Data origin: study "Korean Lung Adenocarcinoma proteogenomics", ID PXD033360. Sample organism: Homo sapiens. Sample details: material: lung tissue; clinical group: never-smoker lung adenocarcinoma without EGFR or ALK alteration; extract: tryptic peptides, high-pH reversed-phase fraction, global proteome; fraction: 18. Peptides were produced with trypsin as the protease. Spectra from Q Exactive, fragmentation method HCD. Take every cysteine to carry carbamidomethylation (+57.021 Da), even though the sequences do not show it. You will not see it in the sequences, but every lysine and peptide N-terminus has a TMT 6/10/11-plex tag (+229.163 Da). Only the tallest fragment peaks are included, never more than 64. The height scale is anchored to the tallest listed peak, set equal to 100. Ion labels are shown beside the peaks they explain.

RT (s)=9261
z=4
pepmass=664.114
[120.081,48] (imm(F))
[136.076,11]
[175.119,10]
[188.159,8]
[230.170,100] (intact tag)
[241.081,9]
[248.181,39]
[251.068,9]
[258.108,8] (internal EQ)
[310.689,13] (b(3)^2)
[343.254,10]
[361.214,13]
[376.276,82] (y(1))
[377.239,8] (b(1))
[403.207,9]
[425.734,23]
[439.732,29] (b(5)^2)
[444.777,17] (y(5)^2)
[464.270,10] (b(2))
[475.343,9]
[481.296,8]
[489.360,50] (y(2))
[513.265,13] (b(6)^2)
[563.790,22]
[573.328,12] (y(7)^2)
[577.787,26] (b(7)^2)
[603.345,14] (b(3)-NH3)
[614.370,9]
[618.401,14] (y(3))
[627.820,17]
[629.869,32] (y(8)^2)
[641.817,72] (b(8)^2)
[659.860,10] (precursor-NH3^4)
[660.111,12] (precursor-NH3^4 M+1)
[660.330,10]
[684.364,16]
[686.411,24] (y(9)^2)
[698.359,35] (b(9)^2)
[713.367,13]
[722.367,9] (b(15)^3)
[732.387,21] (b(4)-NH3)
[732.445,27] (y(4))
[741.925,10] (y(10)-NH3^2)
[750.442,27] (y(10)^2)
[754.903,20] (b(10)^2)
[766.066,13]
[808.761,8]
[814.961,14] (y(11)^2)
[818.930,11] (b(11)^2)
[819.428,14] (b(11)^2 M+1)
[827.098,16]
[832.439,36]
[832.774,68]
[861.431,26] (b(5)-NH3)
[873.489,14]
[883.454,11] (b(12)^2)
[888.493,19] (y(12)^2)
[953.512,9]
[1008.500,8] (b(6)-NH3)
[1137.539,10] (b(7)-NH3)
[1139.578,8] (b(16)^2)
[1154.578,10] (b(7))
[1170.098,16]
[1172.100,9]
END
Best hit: FSREEFEQILQERNELK (prob. 99%)
PTMs: only the fixed ones; Molecular formula: C112[13C]8H191N29[15N]2O36; Monoisotopic mass: 2652.4277 Da; Share of listed intensity explained: 67%; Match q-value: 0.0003; Taxon: Homo sapiens; Observed mass: 2652.427 Da